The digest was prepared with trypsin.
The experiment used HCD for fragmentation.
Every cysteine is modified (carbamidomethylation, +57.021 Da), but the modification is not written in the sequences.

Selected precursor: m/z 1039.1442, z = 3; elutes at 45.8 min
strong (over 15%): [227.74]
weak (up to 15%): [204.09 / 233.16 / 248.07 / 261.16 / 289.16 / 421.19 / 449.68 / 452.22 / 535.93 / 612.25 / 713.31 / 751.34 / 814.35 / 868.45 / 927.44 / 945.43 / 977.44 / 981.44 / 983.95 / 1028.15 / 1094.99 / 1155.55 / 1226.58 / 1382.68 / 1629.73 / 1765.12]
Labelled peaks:
- a(2), 233.16
- b(2), 261.16
- y(3), 289.16
- b(3), 421.19
- y(4), 452.22
- y(5), 612.25
- y(6), 713.31
- b(7), 751.34
- y(7), 814.35
- y(8), 927.44
- y(10), 1155.55
- y(11), 1226.58
- y(13), 1382.68
- y(15), 1629.73
Potential peptides:
  LFCSGSVSSATFLESCGVADLITTCYGGR, probability 90%
Mods: only the fixed ones; Molecular formula: C132H207N35O46S3; Bonds covered: 13 of 28; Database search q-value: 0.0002; Precursor neutral mass: 3114.411 Da